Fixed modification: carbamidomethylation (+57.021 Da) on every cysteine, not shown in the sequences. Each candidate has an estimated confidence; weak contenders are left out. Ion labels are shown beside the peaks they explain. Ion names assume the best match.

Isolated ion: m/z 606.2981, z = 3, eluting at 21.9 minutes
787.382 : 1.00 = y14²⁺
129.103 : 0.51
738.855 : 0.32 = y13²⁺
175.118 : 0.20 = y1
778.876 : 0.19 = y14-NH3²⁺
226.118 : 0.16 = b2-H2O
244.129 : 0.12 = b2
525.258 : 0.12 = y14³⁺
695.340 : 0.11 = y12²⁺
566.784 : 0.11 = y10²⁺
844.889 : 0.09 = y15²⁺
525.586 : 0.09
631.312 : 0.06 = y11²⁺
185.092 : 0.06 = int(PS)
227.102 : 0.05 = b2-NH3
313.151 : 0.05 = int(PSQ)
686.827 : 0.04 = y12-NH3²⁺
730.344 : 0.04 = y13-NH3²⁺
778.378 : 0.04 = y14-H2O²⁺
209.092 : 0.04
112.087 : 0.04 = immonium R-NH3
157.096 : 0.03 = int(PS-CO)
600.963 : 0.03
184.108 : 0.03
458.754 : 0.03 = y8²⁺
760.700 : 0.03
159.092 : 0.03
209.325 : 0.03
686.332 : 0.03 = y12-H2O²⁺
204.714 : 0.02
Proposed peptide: KDPSQESEENTAAVRR (very high, 99%)
PTMs: none; Mass error: +0.7 ppm; Bonds covered: 8 of 15; Source protein: Na(+)/dicarboxylate cotransporter 3 (SLC13A3, Q8WWT9); Protein positions: 170-185; Measured neutral mass: 1815.872 Da

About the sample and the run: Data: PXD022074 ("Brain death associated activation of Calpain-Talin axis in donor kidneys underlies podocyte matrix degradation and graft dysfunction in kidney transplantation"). The specimen is from Homo sapiens. The sample: run type: fraction series; material: kidney cortex biopsy, pooled; fraction: gel slice 07. Peptides were produced with trypsin as the protease. Acquisition instrument: Q Exactive HF.